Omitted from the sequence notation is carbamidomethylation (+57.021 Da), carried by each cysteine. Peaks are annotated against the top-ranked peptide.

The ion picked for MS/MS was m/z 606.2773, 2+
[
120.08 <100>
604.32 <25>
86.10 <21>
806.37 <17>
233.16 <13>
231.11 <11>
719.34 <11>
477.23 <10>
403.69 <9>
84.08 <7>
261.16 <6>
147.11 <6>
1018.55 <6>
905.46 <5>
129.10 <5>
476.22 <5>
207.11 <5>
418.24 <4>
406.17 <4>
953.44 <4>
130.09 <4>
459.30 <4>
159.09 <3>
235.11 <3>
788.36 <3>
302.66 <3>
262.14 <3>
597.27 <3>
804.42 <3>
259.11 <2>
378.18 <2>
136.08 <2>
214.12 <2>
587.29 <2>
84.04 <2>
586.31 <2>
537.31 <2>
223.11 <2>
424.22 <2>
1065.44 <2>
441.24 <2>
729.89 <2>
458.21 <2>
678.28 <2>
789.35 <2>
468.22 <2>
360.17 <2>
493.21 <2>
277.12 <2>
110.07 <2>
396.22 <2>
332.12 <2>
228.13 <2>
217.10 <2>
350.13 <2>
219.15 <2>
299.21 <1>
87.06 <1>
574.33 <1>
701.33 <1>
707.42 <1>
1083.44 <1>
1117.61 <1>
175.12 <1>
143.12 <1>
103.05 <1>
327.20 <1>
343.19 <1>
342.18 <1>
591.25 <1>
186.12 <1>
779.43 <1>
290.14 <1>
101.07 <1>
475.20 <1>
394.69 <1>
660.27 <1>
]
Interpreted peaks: [(147.11, "y1"), (262.14, "y2"), (418.24, "y3"), (604.32, "y4"), (302.66, "y4++"), (719.34, "y5"), (360.17, "y5++"), (806.37, "y6"), (403.69, "y6++"), (953.44, "y7"), (477.23, "y7++"), (259.11, "b2"), (406.17, "b3"), (493.21, "b4"), (1065.44, "b8"), (129.10, "y1-H2O"), (130.09, "y1-NH3"), (586.31, "y4-H2O"), (587.29, "y4-NH3"), (701.33, "y5-H2O"), (788.36, "y6-H2O"), (789.35, "y6-NH3"), (394.69, "y6-H2O++"), (468.22, "y7-H2O++"), (475.20, "b4-H2O"), (84.04, "a1"), (231.11, "a2"), (378.18, "a3"), (597.27, "p-H2O++"), (207.11, "internal FS-CO"), (217.10, "internal FS-H2O"), (235.11, "internal FS"), (332.12, "internal FSD-H2O"), (343.19, "internal WR"), (350.13, "internal FSD"), (458.21, "internal DWR"), (84.08, "immonium K-NH3"), (101.07, "immonium Q"), (120.08, "immonium F"), (159.09, "immonium W")]
Rank 1: [Gln->pyro-Glu]-QFFSDWRDK
Match probability: 99%
Elemental formula: C57H74N14O16; Precursor mass error: -0.6 ppm; Bonds covered: 7 of 8; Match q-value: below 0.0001; Protein's organism: Sparus aurata; Observed mass: 1210.540 Da; Order not shown by the fragments: Q1-F2

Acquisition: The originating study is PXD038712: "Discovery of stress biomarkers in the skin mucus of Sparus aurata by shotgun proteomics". Species of origin: Sparus aurata. Enzyme used for proteolysis: trypsin. The spectra were recorded on Q Exactive.